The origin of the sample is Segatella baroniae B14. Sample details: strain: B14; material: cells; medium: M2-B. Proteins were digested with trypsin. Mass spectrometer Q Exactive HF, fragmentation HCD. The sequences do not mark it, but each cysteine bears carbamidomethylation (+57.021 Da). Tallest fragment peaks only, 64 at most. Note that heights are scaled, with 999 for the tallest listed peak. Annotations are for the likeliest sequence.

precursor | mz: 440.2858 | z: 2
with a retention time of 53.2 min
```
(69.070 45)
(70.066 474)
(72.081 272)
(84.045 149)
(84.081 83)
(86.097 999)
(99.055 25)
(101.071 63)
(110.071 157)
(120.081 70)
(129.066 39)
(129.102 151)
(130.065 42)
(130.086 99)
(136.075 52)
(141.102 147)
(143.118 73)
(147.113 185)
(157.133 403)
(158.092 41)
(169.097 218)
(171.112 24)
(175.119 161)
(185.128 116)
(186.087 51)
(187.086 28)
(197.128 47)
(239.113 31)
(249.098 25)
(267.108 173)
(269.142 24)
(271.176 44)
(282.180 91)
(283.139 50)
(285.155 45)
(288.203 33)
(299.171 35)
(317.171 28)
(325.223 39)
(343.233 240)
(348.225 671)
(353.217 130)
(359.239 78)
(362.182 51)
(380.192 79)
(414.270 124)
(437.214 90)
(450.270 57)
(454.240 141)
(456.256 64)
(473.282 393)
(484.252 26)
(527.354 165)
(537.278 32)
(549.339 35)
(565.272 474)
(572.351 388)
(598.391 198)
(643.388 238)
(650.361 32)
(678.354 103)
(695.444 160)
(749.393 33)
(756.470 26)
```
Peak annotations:
ion	m/z
imm P	70.066
imm V	72.081
imm K-NH3	84.081
imm L/I	86.097
y1-H2O	129.102
y1-NH3	130.086
int(PA-CO)	141.102
y1	147.113
a2	157.133
int(PA)	169.097
b2	185.128
int(PV)	197.128
b3	282.180
y3-H2O	325.223
y3	343.233
y7^2+	348.225
b4	353.217
y4	414.270
int(PAIAP)	450.270
y5	527.354
int(PAIAPV)	549.339
y6	598.391
y7	695.444
Proposed peptide: ALPAIAPVK
Posterior probability: 99%
Monoisotopic mass: 878.5589 Da
Share of listed intensity explained: 58%
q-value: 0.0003
Protein: Rhamnulose-1-phosphate aldolase (PBR_0701, D8DYG1)
Protein positions: 52-60
Organism: Segatella baroniae
Measured neutral mass: 878.557 Da
Probable co-eluting peptide: HEIGQIAVNALR (3+, m/z 440.92): y1 175.119, b2 267.108, y2 288.203, y3 359.239, b3 380.192, b4 437.214, y4 473.282, b5 565.272, y5 572.351, y6 643.388, b6 678.354, b7 749.393, y7 756.470